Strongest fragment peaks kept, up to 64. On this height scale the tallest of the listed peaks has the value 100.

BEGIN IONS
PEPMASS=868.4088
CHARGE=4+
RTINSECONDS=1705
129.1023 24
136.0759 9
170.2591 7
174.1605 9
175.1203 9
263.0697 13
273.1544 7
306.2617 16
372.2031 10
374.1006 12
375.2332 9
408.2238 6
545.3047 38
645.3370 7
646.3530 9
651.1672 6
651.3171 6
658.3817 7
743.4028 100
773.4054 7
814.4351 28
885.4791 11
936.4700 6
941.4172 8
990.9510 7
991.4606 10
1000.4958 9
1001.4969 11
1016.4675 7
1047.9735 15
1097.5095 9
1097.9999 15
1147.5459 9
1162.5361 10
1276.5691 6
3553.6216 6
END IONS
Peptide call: KNHEEEM[Oxidation]LALRGQTGGDVNVEM[Oxidation]DAAPGVDLSR
Posterior probability: 90%
Runners-up: n/a
Elemental formula: C141H232N44O54S2
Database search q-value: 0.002
Neutral mass: 3469.606 Da
Order not shown by the fragments: K1-V18, N19-V20, G27-D29, L30-S31
Fragment assignments: y1 = 175.12, y3 = 375.23, y6 = 646.35, y7 = 743.40, y7^2+ = 372.20, y8 = 814.44, y9 = 885.48, y10 = 1000.50, y11 = 1147.55, y12 = 1276.57, b18^2+ = 991.46, b21^2+ = 1162.54, internal-M[Oxidation]D = 263.07, y10 13C = 1001.50

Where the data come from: The sample under study is from Mus musculus. MNase-digested liver nuclear extracts, native anti-HA pull-down; TCEP/IAA reduction/alkylation, SP3 Lys-C/trypsin digestion; label-free nanoLC-MS/MS on 50 cm C18, 60 min gradient, Q Exactive HF Top20 DDA HCD. Recorded for this sample: material: liver nuclei (MNase-digested chromatin extract); genotype: FLAG-HA-H3.3A heterozygous; treatment: native anti-HA pull-down (bait FLAG-HA-H3.3A nucleosomes); time: CT20; setting: constant darkness after 12 h light-dark entrainment. Protease for the digest: trypsin. Run on Q Exactive HF.